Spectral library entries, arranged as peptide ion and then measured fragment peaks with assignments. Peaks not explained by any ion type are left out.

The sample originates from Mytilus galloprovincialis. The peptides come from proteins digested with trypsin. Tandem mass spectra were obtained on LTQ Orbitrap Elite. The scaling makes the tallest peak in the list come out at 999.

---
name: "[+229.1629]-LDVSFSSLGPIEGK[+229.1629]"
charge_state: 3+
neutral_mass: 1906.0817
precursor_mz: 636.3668
peak_mz: [120.08, 155.08, 230.17, 343.25, 376.28, 433.30, 458.28, 544.33, 557.35, 562.34, 616.38, 626.37, 644.38, 675.42, 772.48, 791.44, 829.49, 860.47, 878.48, 947.50, 965.51, 1135.61]
RelativeIntensity: [536, 278, 567, 147, 292, 750, 700, 182, 365, 999, 134, 444, 719, 455, 305, 204, 299, 245, 301, 335, 294, 166]
annotation: ["F immonium", "GP internal", "intact tag", "b1", "y1", "y2", "b2", "y3-H2O", "b3", "y3", "a4", "b4-H2O", "b4", "y4", "y5", "b5", "y6", "b6-H2O", "b6", "b7-H2O", "b7", "b9"]
ID confidence: almost certain

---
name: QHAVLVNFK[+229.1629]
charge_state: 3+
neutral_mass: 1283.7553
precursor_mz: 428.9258
peak_mz: [110.07, 120.08, 209.10, 230.17, 248.11, 249.10, 266.13, 308.17, 319.15, 320.14, 337.16, 376.28, 408.24, 418.22, 419.20, 421.26, 436.23, 523.34, 531.30, 549.32, 620.36, 637.39, 719.43]
RelativeIntensity: [122, 514, 117, 387, 249, 639, 508, 90, 286, 667, 773, 999, 76, 251, 325, 47, 332, 441, 82, 150, 435, 280, 81]
annotation: ["H immonium", "F immonium", "HA internal", "intact tag", "b2-H2O", "b2-NH3", "b2", "HAV internal", "b3-H2O", "b3-NH3", "b3", "y1", "a4", "b4-H2O", "b4-NH3", "HAVL internal", "b4", "y2", "b5-H2O", "b5", "y3-NH3", "y3", "y4-NH3"]
ID confidence: almost certain

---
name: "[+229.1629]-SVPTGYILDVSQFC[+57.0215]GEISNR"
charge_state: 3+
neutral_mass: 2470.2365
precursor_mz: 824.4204
peak_mz: [120.08, 136.08, 175.12, 187.11, 218.06, 230.17, 272.14, 317.20, 347.10, 376.19, 388.27, 416.27, 489.28, 614.37, 671.39, 675.34, 806.46, 834.45, 835.37, 947.54, 982.44, 1093.47, 1110.49, 1175.64, 1197.53, 1296.59]
RelativeIntensity: [104, 595, 143, 99, 75, 131, 70, 186, 183, 151, 145, 520, 128, 104, 999, 151, 465, 957, 326, 302, 237, 73, 149, 209, 251, 66]
annotation: ["F immonium", "Y immonium", "y1", "VS internal", "C[+57.0215]G internal", "intact tag", "y2-NH3", "b1", "C[+57.0215]GE internal", "y3", "a2", "b2", "y4", "b4", "b5", "y6", "a6", "b6", "y7", "b7", "y8", "y9-NH3", "y9", "b9", "y10", "y11"]
ID confidence: almost certain